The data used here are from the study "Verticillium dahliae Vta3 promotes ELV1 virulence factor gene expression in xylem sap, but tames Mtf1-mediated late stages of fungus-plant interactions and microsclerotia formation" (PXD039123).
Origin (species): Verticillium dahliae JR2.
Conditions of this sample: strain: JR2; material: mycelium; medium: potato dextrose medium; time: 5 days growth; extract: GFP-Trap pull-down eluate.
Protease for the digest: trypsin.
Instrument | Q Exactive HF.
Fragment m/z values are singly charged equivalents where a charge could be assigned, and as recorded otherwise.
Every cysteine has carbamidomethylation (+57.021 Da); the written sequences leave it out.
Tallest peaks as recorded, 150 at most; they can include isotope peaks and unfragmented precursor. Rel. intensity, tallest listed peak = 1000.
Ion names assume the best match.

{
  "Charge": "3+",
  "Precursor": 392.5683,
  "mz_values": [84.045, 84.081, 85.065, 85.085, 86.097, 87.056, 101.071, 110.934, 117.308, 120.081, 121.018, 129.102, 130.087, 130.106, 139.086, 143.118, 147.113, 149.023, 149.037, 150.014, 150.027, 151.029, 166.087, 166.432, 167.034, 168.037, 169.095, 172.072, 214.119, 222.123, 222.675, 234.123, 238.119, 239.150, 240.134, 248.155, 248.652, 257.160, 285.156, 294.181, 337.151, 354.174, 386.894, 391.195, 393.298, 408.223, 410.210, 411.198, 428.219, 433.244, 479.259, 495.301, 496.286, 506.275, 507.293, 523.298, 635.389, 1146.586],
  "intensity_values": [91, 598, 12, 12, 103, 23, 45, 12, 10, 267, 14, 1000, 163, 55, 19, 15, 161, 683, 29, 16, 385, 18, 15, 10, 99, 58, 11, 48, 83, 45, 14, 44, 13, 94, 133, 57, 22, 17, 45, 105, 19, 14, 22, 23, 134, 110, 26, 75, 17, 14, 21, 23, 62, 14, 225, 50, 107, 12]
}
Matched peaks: y1 (147.113), y2 (294.181), y3 (408.223), y4 (507.293), y5 (635.389), b2 (257.160), b4 (428.219), y1-H2O (129.102), y1-NH3 (130.087), b2-H2O (239.150), b2-NH3 (240.134), b2-H2O++ (120.081), b3-NH3 (354.174), b4-H2O (410.210), b4-NH3 (411.198), b5-H2O (523.298), b8-NH3++ (433.244), a1 (101.071), parent-NH3+++ (386.894), internal-NGI (285.156), Q-NH3 immonium (84.045), K-NH3 immonium (84.081), L/I immonium (86.097), N immonium (87.056), K-NH3 immonium 13C (85.085), y1-H2O 13C (130.106)
Likeliest peptide: QKNGIKVNFK (prob. 0.99)
PTMs: none
Elemental formula: C53H90N16O14
Precursor mass error: +0.7 ppm
Explained intensity: 64%
Source protein: Green fluorescent protein (GFP, P42212)
Taxon: Aequorea victoria
Precursor neutral mass: 1174.683 Da